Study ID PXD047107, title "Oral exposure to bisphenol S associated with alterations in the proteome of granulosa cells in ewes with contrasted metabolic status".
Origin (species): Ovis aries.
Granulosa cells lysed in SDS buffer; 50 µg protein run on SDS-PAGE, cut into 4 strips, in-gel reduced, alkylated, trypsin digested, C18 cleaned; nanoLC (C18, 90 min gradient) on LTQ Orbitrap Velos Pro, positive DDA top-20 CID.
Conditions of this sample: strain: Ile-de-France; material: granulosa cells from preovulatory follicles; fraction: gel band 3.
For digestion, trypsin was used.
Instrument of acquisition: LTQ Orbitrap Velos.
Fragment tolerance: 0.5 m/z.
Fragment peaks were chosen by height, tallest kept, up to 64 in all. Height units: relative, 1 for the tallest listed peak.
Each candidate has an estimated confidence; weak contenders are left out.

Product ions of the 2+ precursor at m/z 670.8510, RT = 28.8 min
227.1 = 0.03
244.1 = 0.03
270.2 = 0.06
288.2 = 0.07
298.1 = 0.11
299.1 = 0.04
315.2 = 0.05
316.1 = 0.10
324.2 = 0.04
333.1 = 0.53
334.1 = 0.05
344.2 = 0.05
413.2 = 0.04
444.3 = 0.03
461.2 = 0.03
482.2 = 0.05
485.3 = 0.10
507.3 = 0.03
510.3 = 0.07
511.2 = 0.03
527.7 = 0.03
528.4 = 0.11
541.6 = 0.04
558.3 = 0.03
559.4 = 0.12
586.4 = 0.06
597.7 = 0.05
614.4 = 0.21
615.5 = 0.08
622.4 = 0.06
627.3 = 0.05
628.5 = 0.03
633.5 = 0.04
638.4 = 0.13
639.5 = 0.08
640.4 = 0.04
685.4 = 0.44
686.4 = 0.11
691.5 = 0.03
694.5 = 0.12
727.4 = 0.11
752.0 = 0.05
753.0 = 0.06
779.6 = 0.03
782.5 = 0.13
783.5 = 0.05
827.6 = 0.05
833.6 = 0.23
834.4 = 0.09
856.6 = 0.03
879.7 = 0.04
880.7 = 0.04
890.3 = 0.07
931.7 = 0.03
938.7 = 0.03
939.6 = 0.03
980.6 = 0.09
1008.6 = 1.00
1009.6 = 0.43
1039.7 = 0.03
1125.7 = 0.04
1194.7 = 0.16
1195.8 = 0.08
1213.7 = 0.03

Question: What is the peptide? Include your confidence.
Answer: SQLREAPPEWK 99%

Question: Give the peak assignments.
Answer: b9 1008.6; y2 333.1; b6 685.4; b9 isotope 1009.6; b5 614.4; b10 1194.7; y5-H2O 638.4; b7 782.5; y4 559.4; y6 727.4; b6 isotope 686.4; b4 485.3; a9 980.6; b10 isotope 1195.8; b5 isotope 615.5; a5 586.4; y2-H2O 315.2; b7 isotope 783.5; y9 1125.7; b8 879.7; y7 856.6; y3-H2O 444.3

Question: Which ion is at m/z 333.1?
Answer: m/z: 333.1 | Ion: y2 | Description: the last 2 residues (WK), charge 1+

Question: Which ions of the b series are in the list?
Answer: b4, b5, b6, b7, b8, b9 and b10.

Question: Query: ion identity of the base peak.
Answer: The annotation at m/z 1008.6 is b9, which stands for the first 9 residues (SQLREAPPE), charge 1+.

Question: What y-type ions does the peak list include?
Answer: y2, y4, y6, y7 and y9.